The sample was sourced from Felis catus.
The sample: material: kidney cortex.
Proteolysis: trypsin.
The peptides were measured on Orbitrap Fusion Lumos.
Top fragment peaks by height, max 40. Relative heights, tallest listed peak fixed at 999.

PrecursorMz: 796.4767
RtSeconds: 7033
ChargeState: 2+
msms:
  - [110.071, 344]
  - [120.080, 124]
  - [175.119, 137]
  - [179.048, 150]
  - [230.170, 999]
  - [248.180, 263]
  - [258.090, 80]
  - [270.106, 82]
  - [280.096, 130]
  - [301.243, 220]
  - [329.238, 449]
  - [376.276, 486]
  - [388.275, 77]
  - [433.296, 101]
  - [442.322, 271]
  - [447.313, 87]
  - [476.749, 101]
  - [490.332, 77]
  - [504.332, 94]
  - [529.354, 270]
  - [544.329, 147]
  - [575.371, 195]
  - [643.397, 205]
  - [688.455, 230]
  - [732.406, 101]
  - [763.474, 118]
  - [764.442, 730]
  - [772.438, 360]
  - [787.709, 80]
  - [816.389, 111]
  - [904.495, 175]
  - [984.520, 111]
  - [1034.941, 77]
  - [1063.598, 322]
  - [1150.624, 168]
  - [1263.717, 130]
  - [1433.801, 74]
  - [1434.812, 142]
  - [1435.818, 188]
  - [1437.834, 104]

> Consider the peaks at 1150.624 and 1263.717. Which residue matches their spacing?
Observed difference: 113.093. Matching residue: leucine or isoleucine (L/I). Residue mass: 113.084.

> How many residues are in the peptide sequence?
Residues: 10.

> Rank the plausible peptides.
[+229.1629]-VLSPYDLAQK[+229.1629] (99%)

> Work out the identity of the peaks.
intact tag: 230.170
a1: 301.243
b1: 329.238
y1: 376.276
b2: 442.322
y2: 504.332
b3: 529.354
y3: 575.371
y4: 688.455
b6: 904.495
y7: 1063.598
y8: 1150.624
y9: 1263.717

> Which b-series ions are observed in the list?
b1, b2, b3 and b6.

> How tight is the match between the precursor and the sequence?
The m/z calculates to 796.4766, so the error is +0.1 ppm.

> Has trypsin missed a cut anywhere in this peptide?
No site was missed.

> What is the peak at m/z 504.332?
The peak at m/z 504.332 is the ion y2, which here means the last 2 residues (QK), charge 1+.